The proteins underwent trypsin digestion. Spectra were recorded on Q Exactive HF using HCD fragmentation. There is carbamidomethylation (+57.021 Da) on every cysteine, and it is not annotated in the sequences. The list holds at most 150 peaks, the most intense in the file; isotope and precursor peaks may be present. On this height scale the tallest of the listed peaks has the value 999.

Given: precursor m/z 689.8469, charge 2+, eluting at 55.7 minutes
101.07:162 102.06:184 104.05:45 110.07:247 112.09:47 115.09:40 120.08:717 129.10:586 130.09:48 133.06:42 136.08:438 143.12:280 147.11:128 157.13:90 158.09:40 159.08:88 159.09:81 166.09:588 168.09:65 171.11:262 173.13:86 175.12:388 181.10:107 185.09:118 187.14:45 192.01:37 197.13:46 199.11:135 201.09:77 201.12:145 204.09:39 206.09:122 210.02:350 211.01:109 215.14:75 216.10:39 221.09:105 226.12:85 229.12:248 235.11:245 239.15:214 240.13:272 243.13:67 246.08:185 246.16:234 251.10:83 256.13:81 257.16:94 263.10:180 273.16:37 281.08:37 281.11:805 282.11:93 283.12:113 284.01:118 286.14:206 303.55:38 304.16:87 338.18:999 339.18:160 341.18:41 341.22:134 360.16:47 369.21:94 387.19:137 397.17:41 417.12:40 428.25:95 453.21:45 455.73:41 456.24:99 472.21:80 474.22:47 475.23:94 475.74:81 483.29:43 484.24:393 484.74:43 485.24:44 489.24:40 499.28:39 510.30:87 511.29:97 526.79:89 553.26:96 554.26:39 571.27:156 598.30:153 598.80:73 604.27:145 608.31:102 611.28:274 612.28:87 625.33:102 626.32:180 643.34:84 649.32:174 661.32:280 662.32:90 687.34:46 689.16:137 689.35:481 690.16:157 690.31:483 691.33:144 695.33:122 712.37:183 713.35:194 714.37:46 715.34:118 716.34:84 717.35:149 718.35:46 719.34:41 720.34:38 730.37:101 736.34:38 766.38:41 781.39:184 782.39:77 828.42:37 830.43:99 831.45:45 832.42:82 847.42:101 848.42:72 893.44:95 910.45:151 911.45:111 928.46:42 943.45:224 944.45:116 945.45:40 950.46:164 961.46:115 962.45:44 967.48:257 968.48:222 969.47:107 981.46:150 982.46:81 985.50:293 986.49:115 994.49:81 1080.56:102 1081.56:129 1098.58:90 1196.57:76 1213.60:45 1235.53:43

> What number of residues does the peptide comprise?
Peptide length = 13 residues.

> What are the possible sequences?
QKTGLDSPTGIDF [high, 99%]

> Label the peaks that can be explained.
ion	m/z
a1	101.07
imm(F)	120.08
y1	166.09
b2-H2O	239.15
b2-NH3	240.13
int PTG	256.13
b2	257.16
y2-H2O	263.10
y2	281.11
int GLD	286.14
b3-NH3	341.18
int PTGI	369.21
int TGLD	387.19
b9-H2O²⁺	455.73
b10-H2O²⁺	484.24
b10-H2O²⁺ iso1	484.74
b5-H2O	510.30
b5-NH3	511.29
b12-H2O²⁺	598.30
b12-H2O²⁺ iso1	598.80
b6-H2O	625.33
b6-NH3	626.32
b6	643.34
y6	649.32
b7-H2O	712.37
b7-NH3	713.35
b7	730.37
b10-H2O	967.48
b10-H2O iso1	968.48
b10-H2O iso2	969.47
b10	985.50
b11-H2O	1080.56
b11-NH3	1081.56
b11	1098.58
b12-NH3	1196.57
b12	1213.60